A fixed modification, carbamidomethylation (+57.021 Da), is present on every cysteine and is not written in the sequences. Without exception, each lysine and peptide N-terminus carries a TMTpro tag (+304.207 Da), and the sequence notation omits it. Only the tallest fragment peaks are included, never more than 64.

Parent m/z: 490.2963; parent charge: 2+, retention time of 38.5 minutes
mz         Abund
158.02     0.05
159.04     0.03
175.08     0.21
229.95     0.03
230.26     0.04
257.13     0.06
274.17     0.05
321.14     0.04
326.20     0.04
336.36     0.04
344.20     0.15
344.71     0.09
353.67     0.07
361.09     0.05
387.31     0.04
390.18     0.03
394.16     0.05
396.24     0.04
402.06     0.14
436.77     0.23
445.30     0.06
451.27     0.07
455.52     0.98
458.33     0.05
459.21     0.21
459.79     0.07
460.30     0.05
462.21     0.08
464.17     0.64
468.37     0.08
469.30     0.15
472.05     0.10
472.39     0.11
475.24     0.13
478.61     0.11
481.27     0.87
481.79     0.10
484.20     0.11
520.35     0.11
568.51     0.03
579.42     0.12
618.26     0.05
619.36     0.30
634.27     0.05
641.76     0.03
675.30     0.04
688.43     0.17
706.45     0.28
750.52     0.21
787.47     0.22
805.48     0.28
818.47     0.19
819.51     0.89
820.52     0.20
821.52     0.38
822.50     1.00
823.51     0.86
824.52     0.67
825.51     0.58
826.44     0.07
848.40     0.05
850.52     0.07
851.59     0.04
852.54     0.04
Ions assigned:
y1: 175.08
y2: 274.17
y3: 361.09
b3: 520.35
b4: 619.36
b5: 706.45
b6: 805.48
y1-NH3: 158.02
y2-NH3: 257.13
y3-NH3: 344.20
b2-H2O: 445.30
b5-H2O: 688.43
b6-H2O: 787.47
parent-H2O++: 481.27
Peptide candidates: {"ASGVSVR": 0.35, "GSAVSVR": 0.25, "anything else": 0.40}
Different peptides fit this precursor.
Neutral mass: 978.578 Da

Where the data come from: This one is from Streptomyces formicae. Sample details: material: whole-cell biomass; medium: SFM agar; time: 5 days growth. Digest: trypsin. The instrument was Orbitrap Eclipse, and the fragmentation method was CID. Fragment m/z values are accurate only to about 0.5.